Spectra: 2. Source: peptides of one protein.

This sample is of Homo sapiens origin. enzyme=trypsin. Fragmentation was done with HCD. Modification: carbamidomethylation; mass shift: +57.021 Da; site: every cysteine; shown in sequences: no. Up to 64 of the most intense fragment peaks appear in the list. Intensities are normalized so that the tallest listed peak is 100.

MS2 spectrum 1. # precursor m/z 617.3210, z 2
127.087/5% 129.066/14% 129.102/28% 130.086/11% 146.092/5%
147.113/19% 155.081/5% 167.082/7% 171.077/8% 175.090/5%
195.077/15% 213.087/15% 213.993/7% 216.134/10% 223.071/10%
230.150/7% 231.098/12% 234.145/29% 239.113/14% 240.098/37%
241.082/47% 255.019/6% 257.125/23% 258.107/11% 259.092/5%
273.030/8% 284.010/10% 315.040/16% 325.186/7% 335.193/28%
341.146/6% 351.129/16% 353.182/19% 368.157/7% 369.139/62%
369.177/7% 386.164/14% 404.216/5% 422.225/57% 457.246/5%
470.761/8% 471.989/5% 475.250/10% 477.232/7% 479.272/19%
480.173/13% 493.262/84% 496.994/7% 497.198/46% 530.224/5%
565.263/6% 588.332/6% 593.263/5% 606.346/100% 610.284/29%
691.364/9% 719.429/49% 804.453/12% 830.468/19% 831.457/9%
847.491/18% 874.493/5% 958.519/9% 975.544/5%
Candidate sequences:
* EEQQLLASTSK (confidence 99%)
Peak assignments: 147.11 [y1] | 234.15 [y2] | 335.19 [y3] | 422.23 [y4] | 493.26 [y5] | 606.35 [y6] | 719.43 [y7] | 847.49 [y8] | 975.54 [y9] | 259.09 [b2] | 129.10 [y1-H2O] | 130.09 [y1-NH3] | 216.13 [y2-H2O] | 404.22 [y4-H2O] | 475.25 [y5-H2O] | 588.33 [y6-H2O] | 830.47 [y8-NH3] | 958.52 [y9-NH3] | 479.27 [y9-H2O^2] | 241.08 [b2-H2O] | 369.14 [b3-H2O] | 497.20 [b4-H2O] | 610.28 [b5-H2O] | 231.10 [a2] | 240.10 [int(EQ-H2O)] | 257.13 [int(QQ)] | 258.11 [int(EQ)] | 368.16 [int(EQQ-H2O)] | 386.16 [int(EQQ)]

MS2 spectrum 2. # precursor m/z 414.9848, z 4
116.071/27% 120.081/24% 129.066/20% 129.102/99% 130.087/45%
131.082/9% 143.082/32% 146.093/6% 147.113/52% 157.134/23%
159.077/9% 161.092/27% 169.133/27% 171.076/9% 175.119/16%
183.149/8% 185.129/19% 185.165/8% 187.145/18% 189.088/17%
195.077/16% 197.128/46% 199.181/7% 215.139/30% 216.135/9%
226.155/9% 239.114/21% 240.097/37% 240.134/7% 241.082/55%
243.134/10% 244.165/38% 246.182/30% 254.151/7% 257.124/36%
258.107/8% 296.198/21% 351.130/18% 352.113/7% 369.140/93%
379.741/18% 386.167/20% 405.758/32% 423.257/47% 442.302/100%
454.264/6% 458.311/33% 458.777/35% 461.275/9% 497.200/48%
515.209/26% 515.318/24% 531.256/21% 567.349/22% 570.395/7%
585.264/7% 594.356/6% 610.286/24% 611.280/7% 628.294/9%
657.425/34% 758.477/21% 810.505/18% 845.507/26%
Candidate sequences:
* EEQQLLASTSKPVVK (confidence 99%)
Peak assignments: 147.11 [y1] | 246.18 [y2] | 442.30 [y4] | 570.40 [y5] | 657.43 [y6] | 758.48 [y7] | 379.74 [y7^2] | 845.51 [y8] | 423.26 [y8^2] | 458.78 [y9^2] | 515.32 [y10^2] | 515.21 [b4] | 628.29 [b5] | 129.10 [y1-H2O] | 130.09 [y1-NH3] | 241.08 [b2-H2O] | 369.14 [b3-H2O] | 497.20 [b4-H2O] | 610.29 [b5-H2O] | 131.08 [int(AS-CO)] | 157.13 [int(LA-CO)] | 159.08 [int(AS)] | 161.09 [int(ST-CO)] | 169.13 [int(PV-CO)] | 171.08 [int(ST-H2O)] | 185.13 [int(LA)] | 189.09 [int(ST)] | 197.13 [int(PV)] | 216.14 [int(SK)] | 226.16 [int(KP)] | 240.10 [int(EQ-H2O)] | 257.12 [int(QQ)] | 258.11 [int(EQ)] | 296.20 [int(PVV)] | 386.17 [int(EQQ)]

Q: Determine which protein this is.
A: BTB/POZ domain-containing adapter for CUL3-mediated RhoA degradation protein 1 (KCTD13, Q8WZ19).

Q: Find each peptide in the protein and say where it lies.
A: EEQQLLASTSK (158-168), EEQQLLASTSKPVVK (158-172).

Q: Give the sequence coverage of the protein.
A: 15/329 residues (5%).